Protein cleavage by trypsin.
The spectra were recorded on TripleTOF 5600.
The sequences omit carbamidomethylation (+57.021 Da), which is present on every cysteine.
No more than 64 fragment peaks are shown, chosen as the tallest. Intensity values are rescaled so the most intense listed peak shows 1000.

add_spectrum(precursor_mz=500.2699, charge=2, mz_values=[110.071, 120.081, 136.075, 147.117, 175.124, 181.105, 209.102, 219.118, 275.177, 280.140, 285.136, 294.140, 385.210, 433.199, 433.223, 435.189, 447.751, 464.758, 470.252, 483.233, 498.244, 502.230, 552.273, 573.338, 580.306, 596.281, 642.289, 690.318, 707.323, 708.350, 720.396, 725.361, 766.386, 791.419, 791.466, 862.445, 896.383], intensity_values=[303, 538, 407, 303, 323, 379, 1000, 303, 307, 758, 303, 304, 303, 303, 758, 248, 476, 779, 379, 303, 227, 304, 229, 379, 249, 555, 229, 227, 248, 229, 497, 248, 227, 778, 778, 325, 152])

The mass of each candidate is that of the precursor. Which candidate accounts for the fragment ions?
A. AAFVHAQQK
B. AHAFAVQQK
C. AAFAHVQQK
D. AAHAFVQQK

Candidate B.

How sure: 90%
Interpreted peaks:
ion	m/z
immonium H	110.071
immonium F	120.081
a2	181.105
b2	209.102
b3	280.140
y8++	464.758
a5	470.252
b5	498.244
y5	573.338
b7-NH3	708.350
y6	720.396
b7	725.361